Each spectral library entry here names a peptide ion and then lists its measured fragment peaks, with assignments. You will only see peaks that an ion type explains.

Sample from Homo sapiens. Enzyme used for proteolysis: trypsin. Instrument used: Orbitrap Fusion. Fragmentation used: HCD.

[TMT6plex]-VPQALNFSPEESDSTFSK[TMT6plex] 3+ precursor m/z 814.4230
120.080 53 imm(F)
230.169 100 intact tag
329.239 15 b_1
376.274 11 y_1
463.308 16 y_2
554.347 8 b_3
610.378 12 y_3
625.385 21 b_4
711.421 9 y_4
738.473 10 b_5
798.454 9 y_5
852.513 15 b_6
999.571 6 b_7
1086.600 8 b_8
1355.647 7 y_10
Probability: 99%

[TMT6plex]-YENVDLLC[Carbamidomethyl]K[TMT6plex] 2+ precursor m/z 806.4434
136.075 12 imm(Y)
230.170 100 intact tag
365.237 12 a_1
376.275 29 y_1
393.233 14 b_1
494.279 7 a_2
522.273 16 b_2
536.305 17 y_2
608.328 4 a_3
636.316 15 b_3
649.391 13 y_3
707.392 8 a_4
735.385 6 b_4
762.477 18 y_4
797.440 3 precursor-H2O²⁺
797.933 3 precursor-NH3²⁺
850.413 36 b_5
877.504 12 y_5
963.496 15 b_6
976.571 4 y_6
1076.573 9 b_7
1090.614 6 y_7
1219.662 6 y_8
Probability: 99%